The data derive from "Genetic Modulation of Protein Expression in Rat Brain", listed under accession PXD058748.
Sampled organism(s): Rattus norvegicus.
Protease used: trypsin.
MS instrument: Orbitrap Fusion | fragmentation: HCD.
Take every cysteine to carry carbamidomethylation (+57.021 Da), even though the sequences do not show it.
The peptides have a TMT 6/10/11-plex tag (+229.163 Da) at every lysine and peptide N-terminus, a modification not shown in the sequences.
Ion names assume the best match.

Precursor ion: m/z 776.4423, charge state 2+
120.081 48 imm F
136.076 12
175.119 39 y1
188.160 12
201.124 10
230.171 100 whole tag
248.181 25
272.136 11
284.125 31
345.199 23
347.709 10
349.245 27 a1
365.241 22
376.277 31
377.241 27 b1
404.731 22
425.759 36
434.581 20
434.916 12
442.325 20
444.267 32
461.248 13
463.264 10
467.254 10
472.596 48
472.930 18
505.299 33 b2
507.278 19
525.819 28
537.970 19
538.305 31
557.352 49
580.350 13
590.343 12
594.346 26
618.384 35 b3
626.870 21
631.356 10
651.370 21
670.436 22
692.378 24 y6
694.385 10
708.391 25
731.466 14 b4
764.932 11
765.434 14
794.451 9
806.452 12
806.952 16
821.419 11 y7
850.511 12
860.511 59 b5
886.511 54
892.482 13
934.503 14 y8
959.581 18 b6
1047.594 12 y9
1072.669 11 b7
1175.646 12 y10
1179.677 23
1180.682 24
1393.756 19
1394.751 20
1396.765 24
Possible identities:
- FQLIEVLMSSR (prob. 0.99)
Precursor error: +0.5 ppm; Matched intensity: 33%; Backbone bonds with an ion: 8 of 10; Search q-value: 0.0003; Observed mass: 1550.870 Da